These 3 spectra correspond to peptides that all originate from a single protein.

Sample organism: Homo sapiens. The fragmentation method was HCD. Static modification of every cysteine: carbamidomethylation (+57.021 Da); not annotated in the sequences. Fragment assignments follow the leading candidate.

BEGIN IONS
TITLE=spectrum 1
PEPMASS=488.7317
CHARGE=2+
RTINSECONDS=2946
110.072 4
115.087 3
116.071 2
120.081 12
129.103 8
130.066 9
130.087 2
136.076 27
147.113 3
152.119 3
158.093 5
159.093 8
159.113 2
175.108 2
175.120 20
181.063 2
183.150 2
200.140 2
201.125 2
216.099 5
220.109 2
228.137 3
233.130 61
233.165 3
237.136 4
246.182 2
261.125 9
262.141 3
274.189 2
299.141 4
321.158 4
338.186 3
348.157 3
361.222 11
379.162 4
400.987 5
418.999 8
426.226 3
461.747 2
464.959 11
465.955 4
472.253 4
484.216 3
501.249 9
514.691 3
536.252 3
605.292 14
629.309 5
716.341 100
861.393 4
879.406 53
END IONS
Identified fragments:
mz,ion
136.076,imm. Y
158.093,y1-NH3+
175.120,y1+
216.099,internal SQ
233.130,a2+
261.125,b2+
321.158,y2-NH3+
338.186,y2+
348.157,b3+
379.162,internal YSQ
501.249,y3+
629.309,y4+
716.341,y5+
861.393,y6-H2O+
879.406,y6+
Candidates:
#1 PYSQYYR (secure, 99%)

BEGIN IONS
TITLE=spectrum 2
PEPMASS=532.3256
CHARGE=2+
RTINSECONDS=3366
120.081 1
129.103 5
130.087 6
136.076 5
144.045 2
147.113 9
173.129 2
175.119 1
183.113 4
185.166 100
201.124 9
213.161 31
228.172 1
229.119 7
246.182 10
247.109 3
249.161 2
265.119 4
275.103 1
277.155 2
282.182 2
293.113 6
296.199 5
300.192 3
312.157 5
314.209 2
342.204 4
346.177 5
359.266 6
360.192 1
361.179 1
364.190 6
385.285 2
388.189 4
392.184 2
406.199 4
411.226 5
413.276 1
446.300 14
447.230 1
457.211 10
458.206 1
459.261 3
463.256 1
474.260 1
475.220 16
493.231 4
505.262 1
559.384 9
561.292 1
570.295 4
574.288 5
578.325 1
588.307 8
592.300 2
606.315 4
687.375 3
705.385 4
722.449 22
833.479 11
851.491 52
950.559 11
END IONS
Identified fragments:
mz,ion
129.103,y1-H2O+
130.087,y1-NH3+
136.076,imm. Y
147.113,y1+
173.129,internal LS-CO
183.113,internal LS-H2O
185.166,a2+
201.124,internal LS
213.161,b2+
228.172,y2-H2O+
229.119,internal VE
246.182,y2+
249.161,internal YL-CO
265.119,internal EY-CO
275.103,internal EY-H2O
277.155,internal YL
282.182,internal SLV-H2O
293.113,internal EY
300.192,internal SLV
314.209,a3+
342.204,b3+
346.177,internal YLS-H2O
359.266,y3+
364.190,internal YLS
388.189,internal EYL-H2O
392.184,internal VEY
406.199,internal EYL
413.276,internal LSLV
446.300,y4+
493.231,internal EYLS
559.384,y5+
687.375,b6-H2O+
705.385,b6+
722.449,y6+
833.479,y7-H2O+
851.491,y7+
950.559,y8+
Candidates:
#1 IVEYLSLVK (secure, 99%)

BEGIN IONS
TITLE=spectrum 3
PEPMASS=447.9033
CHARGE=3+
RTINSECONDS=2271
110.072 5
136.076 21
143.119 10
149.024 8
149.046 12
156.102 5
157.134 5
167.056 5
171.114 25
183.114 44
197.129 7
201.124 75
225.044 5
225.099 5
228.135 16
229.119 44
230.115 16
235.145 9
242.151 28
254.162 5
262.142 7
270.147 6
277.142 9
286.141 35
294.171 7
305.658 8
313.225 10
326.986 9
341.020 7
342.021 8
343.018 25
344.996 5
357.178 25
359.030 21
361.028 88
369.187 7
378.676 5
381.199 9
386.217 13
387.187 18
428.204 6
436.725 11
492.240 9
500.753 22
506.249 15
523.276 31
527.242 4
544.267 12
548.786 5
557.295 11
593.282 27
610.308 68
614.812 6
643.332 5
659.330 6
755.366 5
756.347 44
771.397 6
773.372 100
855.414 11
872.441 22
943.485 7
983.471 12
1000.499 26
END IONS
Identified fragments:
mz,ion
110.072,imm. H
136.076,imm. Y
143.119,internal IG-CO
171.114,internal IG
201.124,a2+
225.099,internal SH
228.135,internal GAV
229.119,b2+
230.115,y2+
242.151,internal IGA
254.162,internal RP
262.142,y4++
286.141,internal DIG
294.171,internal HR
305.658,y5++
357.178,internal DIGA
369.187,y3-NH3+
378.676,y6-NH3++
381.199,internal SHR
386.217,y3+
387.187,y6++
436.725,y7++
492.240,y9-NH3++
500.753,y9++
506.249,y4-NH3+
523.276,y4+
544.267,internal YSHR
548.786,y10-NH3++
557.295,y10++
593.282,y5-NH3+
610.308,y5+
614.812,y11++
755.366,y6-H2O+
756.347,y6-NH3+
773.372,y6+
855.414,y7-NH3+
872.441,y7+
943.485,y8+
983.471,y9-NH3+
1000.499,y9+
Candidates:
#1 IDIGAVYSHRPN (secure, 99%)

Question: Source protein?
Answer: DNA primase small subunit (PRIM1, P49642).

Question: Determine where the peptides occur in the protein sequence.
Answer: PYSQYYR (22-28), IDIGAVYSHRPN (78-89), IVEYLSLVK (185-193).

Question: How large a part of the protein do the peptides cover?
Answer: The sequence coverage is 28 of 420 residues, equal to 7%.